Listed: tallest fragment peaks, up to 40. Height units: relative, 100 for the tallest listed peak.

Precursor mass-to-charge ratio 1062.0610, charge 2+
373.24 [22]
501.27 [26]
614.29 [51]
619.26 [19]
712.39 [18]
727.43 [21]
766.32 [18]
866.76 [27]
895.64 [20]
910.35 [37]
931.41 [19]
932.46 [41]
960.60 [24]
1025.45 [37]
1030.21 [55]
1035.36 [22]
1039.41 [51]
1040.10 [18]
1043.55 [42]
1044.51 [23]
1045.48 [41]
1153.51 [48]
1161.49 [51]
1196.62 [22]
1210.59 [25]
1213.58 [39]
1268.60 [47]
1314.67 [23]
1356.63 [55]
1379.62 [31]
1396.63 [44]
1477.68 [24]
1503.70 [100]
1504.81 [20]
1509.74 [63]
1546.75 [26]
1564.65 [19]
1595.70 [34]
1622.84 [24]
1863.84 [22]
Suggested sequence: AM(+57.02)LQLLQDKDTYSWLLK
Confidence: about even, 45%
Also possible: (+57.02)-AMLQLLQDKDTYSWLLK, less likely, 20%
The fragments leave the site open.
Fragment matches, assuming the first:
mz,ion
373.24,y3
910.35,y7
1025.45,y8
1153.51,y9
1268.60,y10
1396.63,y11
1509.74,y12
1622.84,y13
501.27,b4
614.29,b5
727.43,b6
1213.58,b10
1314.67,b11
1477.68,b12
1564.65,b13
1863.84,b15
1379.62,y11-NH3
1196.62,b10-NH3
1546.75,b13-H2O
932.46,y15^2 or b15^2

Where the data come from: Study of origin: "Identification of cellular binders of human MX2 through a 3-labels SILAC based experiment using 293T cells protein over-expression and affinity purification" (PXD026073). Biological source: Homo sapiens. SILAC-labelled 293T cells transfected with tagged constructs; streptavidin affinity purification; pooled samples on SDS-PAGE, in-gel trypsin digestion; nanoLC C18 reversed phase, Orbitrap Velos Pro, data-dependent Top20 CID. The sample: strain: 293T; material: cell lysate; extract: streptavidin affinity purification. Digestion: trypsin. Analysis was carried out on LTQ Orbitrap Velos. Fragment m/z values are accurate only to about 0.5.